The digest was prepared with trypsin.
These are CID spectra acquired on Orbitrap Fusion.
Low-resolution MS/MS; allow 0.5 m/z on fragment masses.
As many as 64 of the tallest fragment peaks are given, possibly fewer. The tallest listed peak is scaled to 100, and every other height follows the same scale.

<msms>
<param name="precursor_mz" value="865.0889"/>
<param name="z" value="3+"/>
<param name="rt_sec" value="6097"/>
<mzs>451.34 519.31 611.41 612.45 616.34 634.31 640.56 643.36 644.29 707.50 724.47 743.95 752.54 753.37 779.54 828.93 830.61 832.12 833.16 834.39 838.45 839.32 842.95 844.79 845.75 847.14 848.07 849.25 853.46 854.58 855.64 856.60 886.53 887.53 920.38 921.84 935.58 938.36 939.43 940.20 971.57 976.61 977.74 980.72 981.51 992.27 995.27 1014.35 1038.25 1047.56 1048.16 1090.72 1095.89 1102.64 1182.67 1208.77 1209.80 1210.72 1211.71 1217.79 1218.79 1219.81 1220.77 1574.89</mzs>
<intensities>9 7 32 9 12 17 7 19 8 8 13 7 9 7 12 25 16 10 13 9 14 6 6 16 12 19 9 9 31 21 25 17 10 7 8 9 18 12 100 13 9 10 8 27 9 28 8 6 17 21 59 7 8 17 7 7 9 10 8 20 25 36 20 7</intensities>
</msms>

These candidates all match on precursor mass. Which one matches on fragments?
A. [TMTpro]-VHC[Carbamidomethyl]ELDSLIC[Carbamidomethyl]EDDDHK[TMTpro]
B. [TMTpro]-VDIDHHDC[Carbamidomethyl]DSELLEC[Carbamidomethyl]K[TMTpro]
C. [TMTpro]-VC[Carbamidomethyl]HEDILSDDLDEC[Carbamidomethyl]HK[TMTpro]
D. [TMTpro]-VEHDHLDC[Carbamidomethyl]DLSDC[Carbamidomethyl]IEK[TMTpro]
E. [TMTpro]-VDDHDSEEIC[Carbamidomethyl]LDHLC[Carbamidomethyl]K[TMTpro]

Pick E, [TMTpro]-VDDHDSEEIC[Carbamidomethyl]LDHLC[Carbamidomethyl]K[TMTpro]. b and y ions with a match: 5 for A, 10 for B, 5 for C, 4 for D and 16 for E.

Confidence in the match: 99%
Fragment matches: 611.41 is y(2) | 992.27 is b(14)²⁺ | 980.72 is y(13)²⁺ | 935.58 is b(13)²⁺ | 634.31 is b(3) | 1038.25 is y(14)²⁺ | 1102.64 is b(7) | 724.47 is y(3) | 616.34 is b(8)²⁺ or b(3)-H2O | 886.53 is b(5) | 976.61 is y(5) | 451.34 is y(1) | 971.57 is y(13)-H2O²⁺ | 612.45 is y(2) 13C | 1095.89 is y(15)²⁺ | 707.50 is y(3)-NH3 | 743.95 is b(10)-H2O²⁺ | 519.31 is b(2) | 887.53 is b(5) 13C